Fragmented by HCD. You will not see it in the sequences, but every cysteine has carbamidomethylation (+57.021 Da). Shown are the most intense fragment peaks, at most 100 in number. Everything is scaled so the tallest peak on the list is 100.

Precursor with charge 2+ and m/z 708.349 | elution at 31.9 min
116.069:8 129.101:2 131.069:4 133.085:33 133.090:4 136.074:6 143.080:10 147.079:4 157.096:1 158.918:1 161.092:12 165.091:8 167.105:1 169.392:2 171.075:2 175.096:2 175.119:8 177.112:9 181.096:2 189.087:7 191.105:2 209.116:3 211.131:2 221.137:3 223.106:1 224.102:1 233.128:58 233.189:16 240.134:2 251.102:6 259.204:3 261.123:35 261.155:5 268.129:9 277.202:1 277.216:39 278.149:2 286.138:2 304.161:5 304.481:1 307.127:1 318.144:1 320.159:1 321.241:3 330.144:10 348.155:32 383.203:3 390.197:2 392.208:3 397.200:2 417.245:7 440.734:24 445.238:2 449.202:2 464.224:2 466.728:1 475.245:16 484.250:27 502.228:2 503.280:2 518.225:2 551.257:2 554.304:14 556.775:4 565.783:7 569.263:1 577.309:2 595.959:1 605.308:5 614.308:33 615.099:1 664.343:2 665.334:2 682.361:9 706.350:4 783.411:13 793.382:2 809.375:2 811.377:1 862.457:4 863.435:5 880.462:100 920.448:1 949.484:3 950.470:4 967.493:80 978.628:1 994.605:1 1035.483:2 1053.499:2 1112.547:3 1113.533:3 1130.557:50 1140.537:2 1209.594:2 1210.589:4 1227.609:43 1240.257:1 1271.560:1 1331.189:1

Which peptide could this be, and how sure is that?
STPYSPTQHLER - 0.99

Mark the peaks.
136.074 = immonium Y; 161.092 = a2; 171.075 = b2-H2O; 175.119 = y1; 189.087 = b2; 223.106 = YS-CO internal; 233.128 = PY-CO internal; 251.102 = YS internal; 261.123 = PY internal; 268.129 = b3-H2O; 286.138 = b3; 304.161 = y2; 330.144 = PYS-H2O internal; 348.155 = PYS internal; 383.203 = y6-H2O++; 392.208 = y6++; 417.245 = y3; 440.734 = y7++; 449.202 = b4; 464.224 = PTQH internal; 475.245 = y8-H2O++; 484.250 = y8++; 518.225 = b5-H2O; 554.304 = y4; 556.775 = b10++; 565.783 = y9++; 577.309 = PTQHL internal; 605.308 = y10-H2O++; 614.308 = y10++; 665.334 = y5-NH3; 682.361 = y5; 706.350 = PTQHLE internal; 783.411 = y6; 862.457 = y7-H2O; 863.435 = y7-NH3; 880.462 = y7; 949.484 = y8-H2O; 950.470 = y8-NH3; 967.493 = y8; 1113.533 = y9-NH3; 1130.557 = y9; 1209.594 = y10-H2O; 1210.589 = y10-NH3; 1227.609 = y10

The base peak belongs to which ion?
The peak at m/z 880.462 is the ion y7, which here means the last 7 residues (PTQHLER), charge 1+.